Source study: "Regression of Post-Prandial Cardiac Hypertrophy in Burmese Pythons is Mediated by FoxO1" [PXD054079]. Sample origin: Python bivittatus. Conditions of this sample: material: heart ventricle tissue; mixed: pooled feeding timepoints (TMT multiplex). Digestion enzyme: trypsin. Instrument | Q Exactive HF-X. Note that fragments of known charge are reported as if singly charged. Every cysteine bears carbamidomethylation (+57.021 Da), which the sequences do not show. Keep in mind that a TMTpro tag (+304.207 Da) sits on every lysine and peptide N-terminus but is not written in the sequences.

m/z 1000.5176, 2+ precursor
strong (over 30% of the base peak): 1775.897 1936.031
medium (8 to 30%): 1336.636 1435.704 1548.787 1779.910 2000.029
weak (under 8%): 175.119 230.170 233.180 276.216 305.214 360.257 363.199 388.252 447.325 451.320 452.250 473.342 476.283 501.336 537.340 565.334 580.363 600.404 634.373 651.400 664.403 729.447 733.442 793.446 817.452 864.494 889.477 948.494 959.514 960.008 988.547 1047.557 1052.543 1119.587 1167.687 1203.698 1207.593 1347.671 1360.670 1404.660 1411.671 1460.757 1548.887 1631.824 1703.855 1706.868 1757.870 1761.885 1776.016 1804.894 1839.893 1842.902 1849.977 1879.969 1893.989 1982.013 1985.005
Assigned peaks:
175.119: y1 +R
363.199: y3 +ST
476.283: y4 +I
817.452: y7 +NNI
948.494: y8 +M
1047.557: y9 +V
1207.593: y10 +C
1336.636: y11 +E
1435.704: y12 +V
1548.787: y13 +I
452.250: b1 +M[+15.9949]
565.334: b2 +I
664.403: b3 +V
793.446: b4 +E
1052.543: b6 +CV
1411.671: b9 +MNN
501.336: b2-CH4SO
600.404: b3-CH4SO
729.447: b4-CH4SO
889.477: b5-CH4SO
988.547: b6-CH4SO
1119.587: b7-CH4SO
1347.671: b9-CH4SO
1460.757: b10-CH4SO
1706.868: b12-H2O
537.340: a2
2000.029: precursor
305.214: cleaved tag
Peptide call: M[+15.9949]IVECVMNNIISTR (99%)
Modifications: oxidation on M1 | Elemental formula: C77[13C]7H147N21[15N]2O26S3 | Error: -0.9 ppm | Explained intensity: 33% | Bond coverage: 11 of 13 | From protein: Fatty acid-binding protein, adipocyte (LOC103051979, A0A9F2R0R8) | Protein positions: 114-127 | Organism: Python bivittatus | Measured neutral mass: 1999.021 Da | Order not fixed by the main ion series: S12-T13